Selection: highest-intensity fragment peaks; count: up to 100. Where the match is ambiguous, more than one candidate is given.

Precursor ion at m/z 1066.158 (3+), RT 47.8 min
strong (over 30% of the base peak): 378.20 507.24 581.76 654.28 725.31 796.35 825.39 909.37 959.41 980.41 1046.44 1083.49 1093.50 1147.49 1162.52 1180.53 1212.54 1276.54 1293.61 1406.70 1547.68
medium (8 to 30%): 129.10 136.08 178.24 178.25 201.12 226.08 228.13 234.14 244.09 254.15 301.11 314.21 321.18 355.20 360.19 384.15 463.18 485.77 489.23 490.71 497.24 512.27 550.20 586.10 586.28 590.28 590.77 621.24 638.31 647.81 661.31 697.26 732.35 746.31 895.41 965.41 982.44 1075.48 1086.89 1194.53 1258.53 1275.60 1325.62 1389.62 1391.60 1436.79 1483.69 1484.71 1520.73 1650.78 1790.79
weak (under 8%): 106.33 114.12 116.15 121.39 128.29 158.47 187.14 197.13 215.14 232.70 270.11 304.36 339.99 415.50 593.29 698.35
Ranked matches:
- KGSSPEC[+57.0215]YAISLLNEGTIETSYAAM[+15.9949]EGSSK (prob. 0.99)
Elemental formula: C134H214N34O52S2
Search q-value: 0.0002
Measured neutral mass: 3195.452 Da
Stretches of unproven order: K1-S4, P5-E6, G16-T17, S29-K30
What each peak is:
mz,ion
129.10,y1-H2O+
136.08,imm Y
187.14,internal-TI-CO
197.13,internal-TI-H2O
201.12,internal-IS
215.14,internal-TI
226.08,internal-NE-H2O
228.13,internal-LN
234.14,y2+
244.09,internal-NE
301.11,internal-NEG
314.21,internal-ISL
321.18,y3+
360.19,b4+
378.20,y4+
489.23,y5-H2O+
490.71,b9++
507.24,y5+
550.20,internal-PEC[+57.0215]Y
581.76,b11-H2O++
586.28,b6+
590.28,y6-CH4SO+
590.77,b11++
621.24,internal-PEC[+57.0215]YA
638.31,b12-H2O++
654.28,y6+
661.31,y7-CH4SO+
725.31,y7+
732.35,y8-CH4SO+
746.31,b7+
796.35,y8+
825.39,b15++
895.41,b17-H2O++
909.37,b8+
959.41,y9+
980.41,b9+
982.44,y10-CH4SO+
1046.44,y10+
1075.48,b10-H2O+
1083.49,y11-CH4SO+
1093.50,b10+
1147.49,y11+
1162.52,b11-H2O+
1180.53,b11+
1212.54,y12-CH4SO+
1258.53,y12-H2O+
1275.60,b12-H2O+
1276.54,y12+
1293.61,b12+
1325.62,y13-CH4SO+
1389.62,y13+
1406.70,b13+
1483.69,y15-CH4SO+
1520.73,b14+
1547.68,y15+

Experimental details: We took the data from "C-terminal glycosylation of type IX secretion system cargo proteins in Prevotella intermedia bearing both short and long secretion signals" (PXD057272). Derived from Prevotella intermedia ATCC 25611 = DSM 20706. Experimental condition: strain: ATCC 25611; medium: brain-heart infusion and tryptic soy broth with hemin, vitamin K and cysteine; time: 24 h growth. Protease for the digest: trypsin. Measured on Orbitrap Fusion Lumos (HCD).